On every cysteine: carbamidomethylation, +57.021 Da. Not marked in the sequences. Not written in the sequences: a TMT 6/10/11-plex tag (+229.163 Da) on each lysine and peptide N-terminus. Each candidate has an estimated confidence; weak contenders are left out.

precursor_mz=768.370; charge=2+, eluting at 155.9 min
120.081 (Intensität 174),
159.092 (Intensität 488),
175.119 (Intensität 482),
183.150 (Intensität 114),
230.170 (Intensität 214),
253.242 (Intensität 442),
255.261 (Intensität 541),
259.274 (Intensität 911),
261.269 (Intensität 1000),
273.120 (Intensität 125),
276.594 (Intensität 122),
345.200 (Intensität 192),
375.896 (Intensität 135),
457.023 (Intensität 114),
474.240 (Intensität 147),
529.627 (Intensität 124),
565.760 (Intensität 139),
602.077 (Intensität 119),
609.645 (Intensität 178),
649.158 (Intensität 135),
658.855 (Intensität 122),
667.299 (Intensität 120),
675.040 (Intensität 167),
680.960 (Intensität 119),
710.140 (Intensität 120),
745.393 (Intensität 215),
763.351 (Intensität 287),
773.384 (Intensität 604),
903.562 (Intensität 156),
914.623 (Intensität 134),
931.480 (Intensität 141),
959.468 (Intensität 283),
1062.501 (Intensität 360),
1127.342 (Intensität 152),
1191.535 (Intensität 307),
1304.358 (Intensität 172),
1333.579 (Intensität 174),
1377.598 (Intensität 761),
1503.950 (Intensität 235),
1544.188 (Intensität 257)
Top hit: DELGEWWTDR - 99%
Calculated monoisotopic mass: 1534.7255 Da
Matched intensity: 34%
Cleavages seen: 5 of 9
Protein: Amine oxidase domain-containing protein (MGAL_10B084711, A0A8B6G0H6)
Position in protein: 311-320
Protein's organism: Mytilus galloprovincialis
Neutral mass: 1534.725 Da
Residues whose order the peaks leave open: L3-E5, W7-D9
What each peak is: 159.092 (imm. W); 175.119 (y1); 230.170 (whole tag); 273.120 (y2-17); 345.200 (b1); 474.240 (b2); 745.393 (a5); 763.351 (y5); 773.384 (b5); 959.468 (b6); 1062.501 (y8); 1191.535 (y9)

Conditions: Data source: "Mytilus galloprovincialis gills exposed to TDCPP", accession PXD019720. The sample under study is from Mytilus galloprovincialis. Sample details: run type: fraction series; material: gills; mixed conditions: control, solvent control (acetone) and TDCPP 10 µg/L at 7 and 28 days; extract: high pH reversed-phase peptide fraction; fraction: fraction 3. Protein cleavage by trypsin. Instrument: LTQ Orbitrap Elite.